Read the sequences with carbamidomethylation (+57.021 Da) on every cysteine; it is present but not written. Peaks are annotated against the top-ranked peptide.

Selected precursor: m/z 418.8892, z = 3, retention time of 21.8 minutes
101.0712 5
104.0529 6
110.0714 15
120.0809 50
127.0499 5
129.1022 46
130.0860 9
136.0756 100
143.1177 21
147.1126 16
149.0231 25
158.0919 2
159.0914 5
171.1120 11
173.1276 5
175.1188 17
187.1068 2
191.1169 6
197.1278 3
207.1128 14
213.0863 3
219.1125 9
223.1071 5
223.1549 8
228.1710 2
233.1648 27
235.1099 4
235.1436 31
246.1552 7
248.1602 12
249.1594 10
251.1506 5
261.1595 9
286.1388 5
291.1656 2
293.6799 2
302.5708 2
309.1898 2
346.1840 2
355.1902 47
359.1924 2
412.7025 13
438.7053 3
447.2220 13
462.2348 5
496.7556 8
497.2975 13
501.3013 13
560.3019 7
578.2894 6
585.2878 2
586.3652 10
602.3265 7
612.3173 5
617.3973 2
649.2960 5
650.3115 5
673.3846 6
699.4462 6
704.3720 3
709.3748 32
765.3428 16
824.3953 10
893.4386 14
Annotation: 175.1188 = y1 +R | 497.2975 = y4 +GHK | 612.3173 = y5 +D | 709.3748 = y6 +P | 355.1902 = y6++ | 824.3953 = y7 +D | 412.7025 = y7++ | 462.2348 = y8++ +V | 261.1595 = b2 +LF | 158.0919 = y1-NH3 | 346.1840 = y6-H2O++ | 233.1648 = a2 | 286.1388 = int. AVD | 110.0714 = immonium H | 120.0809 = immonium F
Rank 1: LFAVDPDGHKR
Assignment confidence: almost certain, 99%
Chemical formula: C56H87N17O16
Monoisotopic mass: 1253.6517 Da
Error: -4.7 ppm
Backbone bonds with an ion: 7 of 10
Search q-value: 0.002
Measured neutral mass: 1253.646 Da
Residues the ladder does not order: L1-F2, G8-K10

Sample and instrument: The proteins were cleaved with trypsin. Note that the instrument was Q Exactive HF.